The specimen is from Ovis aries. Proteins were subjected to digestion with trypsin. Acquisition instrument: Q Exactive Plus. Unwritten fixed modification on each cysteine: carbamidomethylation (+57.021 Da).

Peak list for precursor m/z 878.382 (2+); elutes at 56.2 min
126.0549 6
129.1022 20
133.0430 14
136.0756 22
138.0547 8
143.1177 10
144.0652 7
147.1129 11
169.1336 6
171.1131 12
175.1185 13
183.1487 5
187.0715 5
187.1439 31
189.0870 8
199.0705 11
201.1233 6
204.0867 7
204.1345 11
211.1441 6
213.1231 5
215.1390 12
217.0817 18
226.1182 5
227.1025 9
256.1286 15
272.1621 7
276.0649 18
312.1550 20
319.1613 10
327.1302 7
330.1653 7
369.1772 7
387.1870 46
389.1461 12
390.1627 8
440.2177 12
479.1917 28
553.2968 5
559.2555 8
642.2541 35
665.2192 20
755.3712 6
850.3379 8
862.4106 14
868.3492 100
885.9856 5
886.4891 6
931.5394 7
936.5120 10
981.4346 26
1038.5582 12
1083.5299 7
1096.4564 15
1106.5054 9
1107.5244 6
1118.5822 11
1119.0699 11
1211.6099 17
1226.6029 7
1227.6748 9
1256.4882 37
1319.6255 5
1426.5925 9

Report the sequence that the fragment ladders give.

Precursor neutral mass is 1754.749 Da (m/z 878.382, charge state 2+).

y ions in order from the C-terminus, measured from water plus a proton (19.018):
y1 147.1129: +128.0951 = K
y2 204.1345: +57.0216 = G
y3 319.1613: +115.0268 = D
y4 479.1917: +160.0304 = C(+57.02)
y5 642.2541: +163.0624 = Y
y7 868.3492: +226.0951 = a gap that may be E + P (this step gives no order)
y8 981.4346: +113.0854 = L/I
y9 1096.4564: +115.0218 = D
y10 1256.4882: +160.0318 = C(+57.02)
y12 1426.5925: +170.1043 = a gap that may be A + V, or G + L/I (this step gives no order)
The last y ion falls 329.16 short of MH+, which corresponds to an unread stretch

The b-ion series, read from the N-terminus, with a start of 1.007 (one proton):
b2 217.0817: +216.0744 = a gap that may be D + T, or E + S (this step gives no order)
b3 330.1653: +113.0836 = L/I
b4 387.1870: +57.0217 = G

Between the cleavages of b 387.1870 and y 1256.4882, by the precursor mass: 113.09 = L/I

Result: [gap 216.0744]LGLCDL[gap 226.0951]YCDGK, incomplete where a mass is shown. L = Leu or Ile.

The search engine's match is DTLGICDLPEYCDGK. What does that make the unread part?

216.0744 Da is DT, whose residues add up to 216.075.
226.0951 Da is PE, whose residues add up to 226.095.
Total: 1754.749 Da calculated, 1754.749 Da from the precursor.

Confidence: near certain, 99%
What each peak is: 129.1022 (y1-H2O), 133.0430 (immonium C(cam)), 136.0756 (immonium Y), 143.1177 (int. LG-CO), 147.1129 (y1), 171.1131 (int. LG), 183.1487 (int. LP-CO), 187.1439 (int. TL-CO), 189.0870 (a2), 199.0705 (b2-H2O), 204.1345 (y2), 211.1441 (int. LP), 215.1390 (int. TL), 217.0817 (b2), 227.1025 (int. PE), 272.1621 (int. TLG), 276.0649 (int. CD), 312.1550 (b3-H2O), 319.1613 (y3), 330.1653 (b3), 369.1772 (b4-H2O), 387.1870 (b4), 389.1461 (int. ICD), 390.1627 (int. PEY), 479.1917 (y4), 642.2541 (y5), 665.2192 (int. PEYCD), 850.3379 (y7-H2O), 868.3492 (y7), 981.4346 (y8), 1096.4564 (y9), 1256.4882 (y10), 1426.5925 (y12)